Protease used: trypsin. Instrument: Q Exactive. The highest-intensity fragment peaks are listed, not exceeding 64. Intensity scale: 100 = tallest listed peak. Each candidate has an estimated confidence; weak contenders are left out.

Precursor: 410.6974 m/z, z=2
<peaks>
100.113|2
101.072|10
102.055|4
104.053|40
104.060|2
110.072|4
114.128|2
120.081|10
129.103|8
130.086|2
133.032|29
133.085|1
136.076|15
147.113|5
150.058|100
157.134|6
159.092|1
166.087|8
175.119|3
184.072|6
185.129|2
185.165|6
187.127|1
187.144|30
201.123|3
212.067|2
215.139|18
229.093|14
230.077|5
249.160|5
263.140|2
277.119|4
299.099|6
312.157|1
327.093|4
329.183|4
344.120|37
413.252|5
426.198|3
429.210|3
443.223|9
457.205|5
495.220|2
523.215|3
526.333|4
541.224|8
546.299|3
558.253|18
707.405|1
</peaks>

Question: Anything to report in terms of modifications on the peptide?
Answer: No, none.

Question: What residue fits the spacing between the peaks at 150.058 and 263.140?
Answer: gap=113.082; residue=leucine or isoleucine (L/I); residue mass=113.084

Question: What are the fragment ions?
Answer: 150.06: y1 +M, 263.14: y2 +I, 215.14: b2 +TL, 329.18: b3 +N, 443.22: b4 +N, 558.25: b5 +D, 312.16: b3-NH3, 426.20: b4-NH3, 541.22: b5-NH3, 187.14: a2, 229.09: internal NN, 230.08: internal ND, 344.12: internal NND, 457.21: internal LNND, 104.05: Imm-M

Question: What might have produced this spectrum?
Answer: TLNNDIM
Estimated confidence: probable

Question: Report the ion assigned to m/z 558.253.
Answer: The peak at m/z 558.253 is assigned to b5, which represents the first 5 residues (TLNND), charge 1+.

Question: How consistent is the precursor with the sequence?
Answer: Taking 410.6971 as the calculated m/z, the error equals +0.7 ppm.

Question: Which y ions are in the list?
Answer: y1 and y2.

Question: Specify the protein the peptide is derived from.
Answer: Trypsin-4 (Try4, Q9R0T7), residues 103 to 109; the same sequence is also encoded elsewhere (other genes: 6).